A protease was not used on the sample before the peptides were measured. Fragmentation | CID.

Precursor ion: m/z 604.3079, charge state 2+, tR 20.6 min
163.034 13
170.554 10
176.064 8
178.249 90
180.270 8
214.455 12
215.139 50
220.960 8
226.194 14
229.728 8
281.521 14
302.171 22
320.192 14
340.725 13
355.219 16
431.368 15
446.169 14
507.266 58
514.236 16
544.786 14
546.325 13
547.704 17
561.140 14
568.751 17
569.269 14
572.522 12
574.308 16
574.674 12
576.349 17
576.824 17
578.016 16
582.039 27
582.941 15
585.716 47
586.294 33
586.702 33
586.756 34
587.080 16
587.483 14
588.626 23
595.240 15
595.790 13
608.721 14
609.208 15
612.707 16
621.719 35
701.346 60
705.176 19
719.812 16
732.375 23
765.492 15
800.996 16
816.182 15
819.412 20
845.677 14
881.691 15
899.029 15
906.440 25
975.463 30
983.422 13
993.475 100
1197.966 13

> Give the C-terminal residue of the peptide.
Valine, V.

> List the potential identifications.
IHQQPQSSSPV
Match confidence: confident

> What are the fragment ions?
215.139: y2
302.171: y3
701.346: y7
507.266: b4
732.375: b6
819.412: b7
906.440: b8
993.475: b9
975.463: b9-18
595.790: prec-17(2+)

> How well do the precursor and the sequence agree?
The theoretical m/z is 604.3069, which gives an error of +1.6 ppm.

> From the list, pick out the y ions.
y2, y3 and y7.

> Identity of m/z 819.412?
m/z: 819.412 | Ion: b7 | Description: the first 7 residues (IHQQPQS), charge 1+